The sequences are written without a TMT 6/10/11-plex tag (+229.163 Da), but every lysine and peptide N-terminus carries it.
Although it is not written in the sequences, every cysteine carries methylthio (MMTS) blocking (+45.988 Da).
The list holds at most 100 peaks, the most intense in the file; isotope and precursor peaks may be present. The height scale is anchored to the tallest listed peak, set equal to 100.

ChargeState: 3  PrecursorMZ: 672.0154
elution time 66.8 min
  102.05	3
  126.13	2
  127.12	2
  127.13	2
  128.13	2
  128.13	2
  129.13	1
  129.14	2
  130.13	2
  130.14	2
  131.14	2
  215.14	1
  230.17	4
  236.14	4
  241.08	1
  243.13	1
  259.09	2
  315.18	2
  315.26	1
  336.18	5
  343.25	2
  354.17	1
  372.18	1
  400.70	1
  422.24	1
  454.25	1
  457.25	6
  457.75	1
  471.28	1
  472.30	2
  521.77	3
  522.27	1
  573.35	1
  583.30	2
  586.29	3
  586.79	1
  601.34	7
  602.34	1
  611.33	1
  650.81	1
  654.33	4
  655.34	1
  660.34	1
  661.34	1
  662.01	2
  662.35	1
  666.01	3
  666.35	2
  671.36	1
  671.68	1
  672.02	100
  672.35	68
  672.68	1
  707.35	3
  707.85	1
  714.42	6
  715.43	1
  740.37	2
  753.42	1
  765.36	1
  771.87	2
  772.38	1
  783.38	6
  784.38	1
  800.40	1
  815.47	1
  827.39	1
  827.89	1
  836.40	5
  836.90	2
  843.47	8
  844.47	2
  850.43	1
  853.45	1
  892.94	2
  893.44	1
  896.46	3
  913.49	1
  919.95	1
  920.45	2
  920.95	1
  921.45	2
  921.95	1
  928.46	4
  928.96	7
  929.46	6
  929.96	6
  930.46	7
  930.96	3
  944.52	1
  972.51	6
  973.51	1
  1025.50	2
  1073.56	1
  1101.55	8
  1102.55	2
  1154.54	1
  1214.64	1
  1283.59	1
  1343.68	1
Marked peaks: 315.18: y3, 471.28: y4, 236.14: y4^2+, 336.18: y6^2+, 800.40: y7, 400.70: y7^2+, 913.49: y8, 457.25: y8^2+, 521.77: y9^2+, 586.29: y10^2+, 650.81: y11^2+, 707.35: y12^2+, 771.87: y13^2+, 836.40: y14^2+, 343.25: b1, 472.30: b2, 601.34: b3, 714.42: b4, 843.47: b5, 972.51: b6, 1101.55: b7, 1214.64: b8, 1343.68: b9, 850.43: b12^2+, 454.25: y4-NH3, 583.30: y5-NH3, 654.33: y6-NH3, 783.38: y7-NH3, 896.46: y8-NH3, 1025.50: y9-NH3, 1154.54: y10-NH3, 1283.59: y11-NH3, 827.39: y14-H2O^2+, 315.26: a1, 573.35: a3, 815.47: a5, 944.52: a6, 1073.56: a7, 666.01: parent-H2O^3+, 672.02: parent^3+, 215.14: int(EL-CO), 241.08: int(EE-H2O), 243.13: int(EL), 259.09: int(EE), 354.17: int(EEL-H2O), 372.18: int(EEL), 102.05: immonium E, 230.17: intact tag, 126.13: reporter ion, 127.12: reporter ion, 127.13: reporter ion, 128.13: reporter ion, 128.13: reporter ion, 129.13: reporter ion, 129.14: reporter ion, 130.13: reporter ion, 130.14: reporter ion, 131.14: reporter ion, 457.75: y8^2+ 13C, 522.27: y9^2+ 13C, 586.79: y10^2+ 13C, 602.34: b3 13C, 655.34: y6-NH3 13C, 666.35: parent-H2O^3+ 13C, 672.35: parent^3+ 13C, 672.68: parent^3+ 13C2, 707.85: y12^2+ 13C, 715.43: b4 13C, 772.38: y13^2+ 13C, 784.38: y7-NH3 13C, 827.89: y14-H2O^2+ 13C, 836.90: y14^2+ 13C, 844.47: b5 13C, 973.51: b6 13C, 1102.55: b7 13C
Suggested sequence: IEELEEEIEAERAS(-18.01)R
P(correct): 85%
Could also be: none
Mods: dehydration on S14; Formula: C82[13C]4H141N22[15N]O32; Share of listed intensity explained: 86%; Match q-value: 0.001; Precursor neutral mass: 2013.024 Da; Residues whose order the peaks leave open: A10-E11, A13-R15

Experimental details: The origin of the sample is Mus musculus. Conditions of this sample: strain: C57BL/6J; material: quadriceps muscle; extract: TiO2 phosphopeptide enrichment (acetyl-lysine flow-through); sex: male; mixed groups: young, aged, aged + Corylin, pooled reference. The digestion used trypsin. What were the spectra measured on? Orbitrap Fusion Lumos.